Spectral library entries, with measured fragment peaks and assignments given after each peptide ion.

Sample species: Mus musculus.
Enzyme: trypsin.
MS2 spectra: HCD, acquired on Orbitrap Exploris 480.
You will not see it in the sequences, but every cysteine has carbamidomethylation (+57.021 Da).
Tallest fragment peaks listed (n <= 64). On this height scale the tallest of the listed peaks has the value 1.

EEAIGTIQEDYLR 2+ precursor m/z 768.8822
110.071 (0.04)
120.081 (0.03)
121.619 (0.05)
129.102 (0.07)
136.076 (0.03) immonium Y
147.113 (0.02)
157.134 (0.10) internal AI-CO
175.119 (0.09) y1
185.128 (0.04) internal AI
195.076 (0.02)
201.124 (0.04)
213.087 (0.02)
229.119 (0.03)
231.098 (0.09) a2
241.082 (0.09) b2-H2O
243.109 (0.04)
254.150 (0.03)
259.093 (0.21) b2
284.124 (0.06)
288.203 (0.02) y2
312.119 (0.17) b3-H2O
330.130 (0.36) b3
397.208 (0.08)
415.220 (0.04) a4
425.203 (0.04) b4-H2O
436.215 (0.02)
443.215 (0.03) b4
451.266 (0.07) y3
471.219 (0.03)
538.776 (0.03) y9-H2O 2+
539.270 (0.02) y9-NH3 2+
551.242 (0.02)
565.262 (0.04)
566.294 (0.07) y4
583.272 (0.05) b6-H2O
584.294 (0.02)
595.318 (0.03) y10-H2O 2+
604.317 (0.03) y10 2+
679.302 (0.05)
682.309 (0.02)
684.279 (0.04)
684.791 (0.03)
695.335 (0.11) y5
751.373 (0.03)
759.400 (0.03)
759.890 (0.04)
760.405 (0.03)
806.376 (0.04) y6-NH3
807.362 (0.10)
823.395 (0.33) y6
936.479 (0.22) y7
954.429 (0.15)
986.511 (0.02)
1023.994 (0.03)
1025.527 (0.02)
1037.525 (0.18) y8
1067.512 (0.09)
1076.538 (0.11) y9-H2O
1079.539 (0.03)
1094.548 (1.00) y9
1195.567 (0.03)
1207.632 (0.17) y10
1215.644 (0.03)
1278.667 (0.10) y11
Est. probability: 99%

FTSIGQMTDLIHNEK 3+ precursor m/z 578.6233
110.072 (0.07) immonium H
120.070 (0.04)
120.081 (1.00) immonium F
129.102 (0.11) y1-H2O
130.086 (0.06) y1-NH3
136.076 (0.14)
147.113 (0.12) y1
157.133 (0.10)
173.128 (0.24) internal SI-CO
175.119 (0.06)
176.107 (0.33)
183.113 (0.05) internal SI-H2O
183.149 (0.05)
185.129 (0.06)
186.088 (0.17) internal GQ
199.181 (0.15) internal LI-CO
201.124 (0.14) internal SI
216.099 (0.06)
221.129 (0.32) a2
227.175 (0.07) internal LI
229.119 (0.06) internal DL
231.113 (0.09) b2-H2O
240.134 (0.05)
249.124 (0.24) b2
258.146 (0.05) y2-H2O
260.198 (0.04)
277.118 (0.04)
300.136 (0.04)
311.171 (0.05)
318.145 (0.11) b3-H2O
390.196 (0.10) y3
413.764 (0.05)
414.266 (0.07)
527.258 (0.22) y4
550.772 (0.05) y9 2+
589.295 (0.06)
606.292 (0.09) y10-NH3 2+
631.777 (0.04)
640.345 (0.10) y5
643.312 (0.21) y11 2+
663.777 (0.08)
688.321 (0.05)
697.407 (0.06)
699.860 (0.06) y12 2+
723.838 (0.06)
743.373 (0.12) y13 2+
744.386 (0.06)
753.430 (0.08) y6
755.841 (0.08)
803.378 (0.06)
826.526 (0.12)
827.531 (0.16)
831.420 (0.06)
868.451 (0.12) y7
878.464 (0.05)
879.468 (0.14)
969.500 (0.24) y8
973.507 (0.11)
1008.492 (0.05)
1042.614 (0.04)
1044.510 (0.06)
1100.542 (0.18) y9
1285.620 (0.09) y11
1286.611 (0.09)
Est. probability: 99%

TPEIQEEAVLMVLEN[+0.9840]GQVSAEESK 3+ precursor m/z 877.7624
110.071 (0.07)
120.081 (0.19)
129.102 (0.09) y1-H2O
136.076 (0.17)
147.113 (0.07) y1
169.134 (0.05)
185.164 (0.06) internal VL-CO
200.141 (0.05)
213.161 (0.06) internal VL
215.139 (0.05) internal EI-CO
230.078 (0.09)
234.146 (0.07) y2
243.134 (0.06) internal EI
307.145 (0.06)
363.188 (0.05) y3
378.182 (0.07)
478.222 (0.05)
499.246 (0.20)
549.254 (0.06)
555.788 (0.32)
563.266 (0.07) y5
600.795 (0.05)
621.311 (0.11)
650.299 (0.22) y6
670.849 (0.07)
749.371 (0.12) y7
758.399 (0.06)
761.372 (0.22)
796.890 (0.07)
797.374 (0.07)
801.380 (0.05)
861.971 (0.07)
879.460 (1.00)
884.388 (0.08)
898.416 (0.17) b8
902.413 (0.06)
907.436 (0.05)
934.447 (0.12) y9
948.464 (0.07)
948.820 (0.07)
979.487 (0.05)
980.491 (0.06)
986.177 (0.09)
986.819 (0.18)
997.485 (0.47) b9
1017.035 (0.09)
1017.524 (0.09)
1019.546 (0.06)
1019.857 (0.06)
1031.473 (0.08) y10-H2O
1049.475 (0.46) y10
1056.534 (0.06)
1092.561 (0.05) b10-H2O
1101.516 (0.06)
1110.572 (0.46) b10
1112.559 (0.10)
1160.508 (0.11) y11-H2O
1178.520 (0.40) y11
1183.580 (0.09)
1241.610 (0.16) b11
1291.604 (0.22) y12
1341.692 (0.05)
1390.668 (0.06) y13
1521.720 (0.15) y14
Est. probability: 99%

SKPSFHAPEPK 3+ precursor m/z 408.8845
110.071 (0.17) immonium H
120.081 (0.04) immonium F
127.086 (0.03)
129.066 (0.06)
129.102 (1.00) y1-H2O
130.087 (0.04) y1-NH3
136.075 (0.03)
147.113 (0.08) y1
155.118 (0.02)
157.097 (0.03) b3 2+
157.133 (0.05)
173.132 (0.11)
175.090 (0.02)
175.119 (0.04)
185.092 (0.04)
198.123 (0.04) b2-H2O
199.107 (0.02) b2-NH3
201.124 (0.03)
203.103 (0.06)
209.104 (0.06)
216.098 (0.02)
216.134 (0.08) b2
226.155 (0.06) y2-H2O
227.104 (0.02)
230.113 (0.02)
244.166 (0.34) y2
262.140 (0.05)
283.176 (0.02)
286.165 (0.02)
308.170 (0.02)
328.687 (0.02)
339.682 (0.02) y6 2+
342.677 (0.02) b6 2+
345.691 (0.03)
385.555 (0.03)
387.203 (0.05)
391.182 (0.03)
391.731 (0.10)
400.710 (0.05)
413.219 (0.04) y7 2+
441.222 (0.03)
456.736 (0.05) y8 2+
457.232 (0.02)
469.222 (0.04) internal PSFH
470.263 (0.08) y4
474.264 (0.02)
490.251 (0.17)
491.245 (0.02) b9 2+
496.250 (0.03) y9-H2O 2+
505.259 (0.31) y9 2+
512.262 (0.02)
540.257 (0.09) internal PSFHA
541.302 (0.08) y5
542.294 (0.02)
543.257 (0.02)
603.331 (0.05)
616.345 (0.05)
631.317 (0.03)
633.321 (0.02)
678.358 (0.06) y6
690.367 (0.16)
766.351 (0.12)
825.423 (0.03) y7
912.458 (0.05) y8
Est. probability: 99%

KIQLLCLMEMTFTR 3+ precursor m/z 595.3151
110.072 (0.04)
116.017 (0.03)
120.081 (0.18) immonium F
129.103 (0.08)
133.043 (0.29) immonium C(cam)
158.091 (0.02) y1-NH3
159.092 (0.03)
169.132 (0.03)
175.119 (0.12) y1
197.166 (0.04)
217.082 (0.05)
217.135 (0.04) internal LM-CO
233.096 (0.08) internal MT
242.151 (0.03) internal IQ
245.131 (0.04) internal LM
246.130 (0.07) internal LC-CO
249.123 (0.05) internal TF
259.140 (0.06) y2-NH3
261.090 (0.13) internal ME
269.163 (0.04)
274.124 (0.12) internal LC
276.167 (0.09) y2
277.117 (0.03)
298.709 (0.03) b5 2+
329.982 (0.03)
333.222 (0.04)
355.234 (0.05) internal IQL
364.729 (0.04)
369.224 (0.03)
370.245 (0.06) b3
378.728 (0.10) b6 2+
387.204 (0.06) internal LLC
389.762 (0.04)
405.160 (0.03) internal CLM
423.234 (0.22) y3
435.265 (0.02) b7 2+
483.330 (0.12) b4
515.269 (0.03) internal QLLC
524.283 (0.49) y4
529.291 (0.03)
534.202 (0.03) internal CLME
568.418 (0.04)
613.435 (0.04)
628.350 (0.05)
637.308 (0.06) y5-H2O
643.362 (0.04)
655.323 (0.76) y5
657.322 (0.04)
665.436 (0.12)
676.326 (0.03)
690.352 (0.03)
728.444 (0.03)
756.444 (0.40) b6
766.352 (0.18) y6-H2O
784.365 (1.00) y6
784.551 (0.04)
841.535 (0.10) a7
852.503 (0.05) b7-NH3
869.528 (0.50) b7
897.394 (0.05) y7-H2O
915.408 (0.48) y7
1000.563 (0.09) b8
1028.495 (0.13) y8
1129.612 (0.07) b9
Est. probability: 99%